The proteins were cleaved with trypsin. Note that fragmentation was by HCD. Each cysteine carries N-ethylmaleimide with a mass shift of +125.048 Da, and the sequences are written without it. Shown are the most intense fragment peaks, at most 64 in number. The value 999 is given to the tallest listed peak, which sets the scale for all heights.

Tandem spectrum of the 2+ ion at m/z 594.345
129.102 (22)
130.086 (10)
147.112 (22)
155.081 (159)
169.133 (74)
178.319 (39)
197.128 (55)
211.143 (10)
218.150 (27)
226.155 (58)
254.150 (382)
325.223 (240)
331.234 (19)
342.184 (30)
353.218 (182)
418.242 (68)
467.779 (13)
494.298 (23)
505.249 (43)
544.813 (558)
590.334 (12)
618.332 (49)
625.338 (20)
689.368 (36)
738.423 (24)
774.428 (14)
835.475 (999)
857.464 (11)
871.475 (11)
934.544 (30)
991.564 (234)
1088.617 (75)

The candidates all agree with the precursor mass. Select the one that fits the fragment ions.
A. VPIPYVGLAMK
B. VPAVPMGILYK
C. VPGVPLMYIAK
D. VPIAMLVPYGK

Option C: VPGVPLMYIAK.

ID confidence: 0.99
Peak labels: 129.10 y1-H2O | 130.09 y1-NH3 | 147.11 y1 | 155.08 int. PG | 169.13 a2 | 197.13 b2 | 211.14 int. PL | 218.15 y2 | 226.16 a3 | 254.15 b3 | 325.22 a4 | 331.23 y3 | 342.18 int. PLM | 353.22 b4 | 418.24 y7++ | 467.78 y8++ | 494.30 y4 | 505.25 int. PLMY | 544.81 y10++ | 618.33 int. PLMYI | 625.34 y5 | 689.37 int. PLMYIA | 738.42 y6 | 835.48 y7 | 857.46 b8 | 934.54 y8 | 991.56 y9 | 1088.62 y10